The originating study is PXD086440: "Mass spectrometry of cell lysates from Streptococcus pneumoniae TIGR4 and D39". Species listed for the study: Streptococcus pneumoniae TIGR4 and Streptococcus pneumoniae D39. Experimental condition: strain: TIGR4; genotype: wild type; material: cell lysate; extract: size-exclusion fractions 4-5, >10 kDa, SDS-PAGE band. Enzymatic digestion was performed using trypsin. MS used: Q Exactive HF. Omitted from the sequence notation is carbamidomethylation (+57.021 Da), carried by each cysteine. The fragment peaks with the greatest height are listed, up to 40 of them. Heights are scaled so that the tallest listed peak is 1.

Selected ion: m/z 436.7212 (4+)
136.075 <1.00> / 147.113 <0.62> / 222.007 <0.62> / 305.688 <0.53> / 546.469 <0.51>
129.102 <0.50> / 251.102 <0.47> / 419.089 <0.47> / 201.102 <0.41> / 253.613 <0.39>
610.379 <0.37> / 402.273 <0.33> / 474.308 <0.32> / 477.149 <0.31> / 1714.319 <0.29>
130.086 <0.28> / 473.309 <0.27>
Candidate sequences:
1) NAMHGVDYVFHAAALK (90%)
Mods: none
Molecular formula: C79H118N22O21S
Monoisotopic mass: 1742.8563 Da
Error: -0.3 ppm
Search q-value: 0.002
Organism: Streptococcus pneumoniae
Observed mass: 1742.856 Da
Stretches of unproven order: N1-F10, A13-L15
Fragment matches:
ion	m/z
Imm-Y	136.08
y1	147.11
y6++	305.69
y1-H2O	129.10
y4	402.27
y1-NH3	130.09
y5	473.31